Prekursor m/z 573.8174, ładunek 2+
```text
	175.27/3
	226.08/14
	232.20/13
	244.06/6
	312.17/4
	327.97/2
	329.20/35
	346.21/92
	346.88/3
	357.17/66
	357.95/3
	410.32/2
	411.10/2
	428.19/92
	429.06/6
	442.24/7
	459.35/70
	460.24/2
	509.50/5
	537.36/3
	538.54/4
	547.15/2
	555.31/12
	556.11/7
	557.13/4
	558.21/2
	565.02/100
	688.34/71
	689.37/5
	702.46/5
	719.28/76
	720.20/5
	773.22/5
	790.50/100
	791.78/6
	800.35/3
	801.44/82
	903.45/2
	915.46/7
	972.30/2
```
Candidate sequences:
  (+42.01)-SNIAFLLNGR (prob. 99%)
Mods: acetylation on the N-terminus | Elemental formula: C51H83N15O15 | Calculated monoisotopic mass: 1145.6193 Da | Precursor mass error: +0.8 ppm | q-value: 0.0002 | Protein match: Xanthine dehydrogenase (PAPYR_7178, A0ABQ8UI25) | Location: 2-11
Assigned peaks:
232.20: y2
346.21: y3
459.35: y4
719.28: y6
790.50: y7
903.45: y8
509.50: y9 2+
244.06: b2
357.17: b3
428.19: b4
688.34: b6
801.44: b7
915.46: b8
442.24: y4-NH3
555.31: y5-NH3
702.46: y6-NH3
226.08: b2-H2O
410.32: b4-H2O
411.10: b4-NH3
329.20: a3
565.02: prec-H2O 2+
429.06: b4 M+1
460.24: y4 M+1
689.37: b6 M+1
720.20: y6 M+1

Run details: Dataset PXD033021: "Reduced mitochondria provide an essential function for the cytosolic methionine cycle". In terms of species, the sample is from Paratrimastix pyriformis. The digestion used trypsin. Acquired on Orbitrap Fusion with CID. Expect fragment mass errors of up to 0.5 m/z.